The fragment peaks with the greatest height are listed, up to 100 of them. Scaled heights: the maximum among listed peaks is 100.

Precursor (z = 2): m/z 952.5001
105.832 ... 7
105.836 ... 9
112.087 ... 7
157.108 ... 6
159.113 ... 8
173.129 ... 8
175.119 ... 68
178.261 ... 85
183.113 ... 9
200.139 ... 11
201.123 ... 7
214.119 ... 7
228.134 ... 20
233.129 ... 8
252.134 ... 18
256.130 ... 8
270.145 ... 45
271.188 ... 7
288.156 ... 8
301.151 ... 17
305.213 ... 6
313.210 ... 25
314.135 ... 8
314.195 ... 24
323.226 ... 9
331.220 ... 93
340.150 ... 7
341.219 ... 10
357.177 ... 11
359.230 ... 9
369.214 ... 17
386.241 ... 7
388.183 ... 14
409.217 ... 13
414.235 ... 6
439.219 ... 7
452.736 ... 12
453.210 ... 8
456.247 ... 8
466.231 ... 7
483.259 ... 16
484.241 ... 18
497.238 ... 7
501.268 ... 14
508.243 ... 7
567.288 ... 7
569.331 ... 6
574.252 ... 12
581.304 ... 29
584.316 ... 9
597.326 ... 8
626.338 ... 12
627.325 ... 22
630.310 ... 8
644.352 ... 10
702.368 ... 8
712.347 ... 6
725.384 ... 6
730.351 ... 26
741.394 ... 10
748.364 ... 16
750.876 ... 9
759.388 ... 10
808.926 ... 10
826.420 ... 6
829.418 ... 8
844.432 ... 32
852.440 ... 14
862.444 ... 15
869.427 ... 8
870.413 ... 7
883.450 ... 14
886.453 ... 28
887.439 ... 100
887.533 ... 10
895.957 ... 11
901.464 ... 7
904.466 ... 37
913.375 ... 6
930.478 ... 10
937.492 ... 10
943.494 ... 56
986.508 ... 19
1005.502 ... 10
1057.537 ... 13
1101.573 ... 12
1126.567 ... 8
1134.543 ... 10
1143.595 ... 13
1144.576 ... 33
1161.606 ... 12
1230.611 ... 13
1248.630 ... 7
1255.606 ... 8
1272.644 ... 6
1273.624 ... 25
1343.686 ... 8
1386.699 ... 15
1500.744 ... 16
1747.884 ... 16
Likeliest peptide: LSSVNLESAVPYPTDRR (prob. 99%)
Theoretical neutral mass: 1902.9799 Da
Error: +3.0 ppm
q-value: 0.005
Protein: Laminin subunit alpha-2 (Lama2, Q60675)
Location: 696-712
Taxon: Mus musculus
Order taken from the database: L6-E7, S8-A9, P11-Y12, P13-D15
Ion assignments:
immonium R-17 112.087
y1-18 157.108
a2 173.129
y1 175.119
b2-18 183.113
internal NL-28 200.139
b2 201.123
internal VN 214.119
internal NL 228.134
b3-18 270.145
b3 288.156
internal SVN 301.151
y2-18 313.210
internal PTD 314.135
y2-17 314.195
y2 331.220
internal NLE 357.177
b4-18 369.214
internal SSVN 388.183
internal SVNL 414.235
internal VNLE 456.247
b5-18 483.259
b5-17 484.241
b5 501.268
internal PYPTD 574.252
y10^2+ 581.304
b6-17 597.326
y5-18 626.338
y5-17 627.325
y5 644.352
y12^2+ 702.368
b7-18 725.384
internal PYPTDR 730.351
y13-17^2+ 750.876
y13^2+ 759.388
y14^2+ 808.926
y15^2+ 852.440
b9-18 883.450
y7-18 886.453
y7-17 887.439
y16^2+ 895.957
b9 901.464
y7 904.466
precursor-18^2+ 943.494
y8-17 986.508
y9-17 1057.537
y10-18 1143.595
y10-17 1144.576
y10 1161.606
y11-18 1272.644
y11-17 1273.624
y12-17 1386.699
y13-17 1500.744

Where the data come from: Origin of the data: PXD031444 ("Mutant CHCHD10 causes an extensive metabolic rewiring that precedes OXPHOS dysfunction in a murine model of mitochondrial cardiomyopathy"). Species: Mus musculus. Proteins were digested with trypsin. The peptide ions were fragmented by HCD; the mass spectrometer was Orbitrap Fusion Lumos.